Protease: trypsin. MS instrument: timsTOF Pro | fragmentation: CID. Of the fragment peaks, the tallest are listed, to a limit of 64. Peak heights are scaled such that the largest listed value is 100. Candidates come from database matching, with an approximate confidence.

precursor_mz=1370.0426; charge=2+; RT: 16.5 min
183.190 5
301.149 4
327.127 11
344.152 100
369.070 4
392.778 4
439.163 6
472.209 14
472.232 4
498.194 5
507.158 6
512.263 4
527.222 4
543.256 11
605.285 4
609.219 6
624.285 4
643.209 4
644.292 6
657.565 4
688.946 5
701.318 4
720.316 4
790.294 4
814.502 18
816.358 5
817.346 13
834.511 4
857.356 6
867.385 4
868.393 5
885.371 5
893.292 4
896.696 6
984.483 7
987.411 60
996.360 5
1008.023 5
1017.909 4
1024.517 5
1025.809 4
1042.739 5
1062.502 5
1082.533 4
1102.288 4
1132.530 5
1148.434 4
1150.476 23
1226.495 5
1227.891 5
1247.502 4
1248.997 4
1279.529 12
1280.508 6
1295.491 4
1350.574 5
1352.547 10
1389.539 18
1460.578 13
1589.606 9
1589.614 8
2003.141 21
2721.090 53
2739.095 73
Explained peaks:
816.358,y8
987.411,y10 +GN
1150.476,y11 +Y
1279.529,y12 +E
1350.574,y13 +A
605.285,b6
720.316,b7 +D
867.385,b8 +F
1226.495,b11 +DDE
1389.539,b12 +Y
1460.578,b13 +A
1589.614,b14 +E
327.127,y3-H2O
2739.095,precursor
301.149,int TAQ
868.393,b8 13C
Shortlist:
- YGLDGVDFDDEYAEYGNNGTAQPND (confidence 90%)
Mods: none; Formula: C117H159N29O48; Precursor error: -6.8 ppm; Intensity explained: 37%; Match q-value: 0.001; Neutral mass: 2738.071 Da; Peptide ends: one end was not made by the enzyme; Order taken from the database: Y1-V6, D9-E11, G16-N17, N18-D25